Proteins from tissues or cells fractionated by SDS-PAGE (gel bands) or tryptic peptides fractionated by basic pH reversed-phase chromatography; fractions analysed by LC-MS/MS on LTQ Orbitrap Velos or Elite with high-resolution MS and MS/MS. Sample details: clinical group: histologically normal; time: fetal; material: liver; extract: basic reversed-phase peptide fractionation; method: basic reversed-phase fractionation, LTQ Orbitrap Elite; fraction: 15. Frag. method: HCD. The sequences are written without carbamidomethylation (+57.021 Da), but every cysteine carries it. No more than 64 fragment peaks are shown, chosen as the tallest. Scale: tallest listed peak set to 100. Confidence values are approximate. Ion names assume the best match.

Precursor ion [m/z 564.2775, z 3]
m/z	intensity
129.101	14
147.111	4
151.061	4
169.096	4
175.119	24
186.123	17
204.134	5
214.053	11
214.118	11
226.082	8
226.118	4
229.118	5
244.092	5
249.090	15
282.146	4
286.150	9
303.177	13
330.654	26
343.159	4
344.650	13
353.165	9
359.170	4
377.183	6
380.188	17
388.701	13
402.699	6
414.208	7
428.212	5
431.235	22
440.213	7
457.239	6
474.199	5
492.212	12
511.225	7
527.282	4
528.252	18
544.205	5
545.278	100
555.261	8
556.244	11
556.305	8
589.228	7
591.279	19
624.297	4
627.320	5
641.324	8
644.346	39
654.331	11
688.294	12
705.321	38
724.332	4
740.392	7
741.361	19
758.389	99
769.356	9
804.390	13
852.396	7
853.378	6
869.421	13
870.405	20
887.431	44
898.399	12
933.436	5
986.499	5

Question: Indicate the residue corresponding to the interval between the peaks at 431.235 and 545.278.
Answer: Observed 114.043, residue mass 114.043, matched to asparagine (N).

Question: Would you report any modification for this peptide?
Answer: Yes, specifically oxidation on M2.

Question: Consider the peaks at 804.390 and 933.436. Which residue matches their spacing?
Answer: Spacing 129.046 -> glutamate (E), residue mass 129.043.

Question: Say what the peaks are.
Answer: 175.119 y1, 186.123 int VN-28, 214.118 int VN, 226.082 int EN-18, 229.118 int VE, 244.092 int EN, 249.090 b2, 286.150 y2-17, 303.177 y2, 343.159 int NVE, 344.650 b6-17^2+, 353.165 b6^2+, 359.170 b3-18, 377.183 b3, 402.699 b7^2+, 414.208 y3-17, 428.212 b4-64, 431.235 y3, 457.239 int KDVN, 474.199 b4-18, 492.212 b4, 527.282 b5-64, 528.252 y4-17, 545.278 y4, 591.279 b5, 627.320 y5-17, 641.324 b6-64, 644.346 y5, 688.294 b6-17, 705.321 b6, 740.392 b7-64, 741.361 y6-17, 758.389 y6, 804.390 b7, 869.421 y7-18, 870.405 y7-17, 887.431 y7, 933.436 b8, 986.499 y8

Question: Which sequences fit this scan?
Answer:
  TM(ox)KDVNVENVNQQR (confident, 99%)

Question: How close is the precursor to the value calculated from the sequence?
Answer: Calculated m/z 564.2774 implies an error of +0.1 ppm.

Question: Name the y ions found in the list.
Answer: y1, y2, y3, y4, y5, y6, y7 and y8.

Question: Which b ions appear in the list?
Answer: b2, b3, b4, b5, b6, b7 and b8.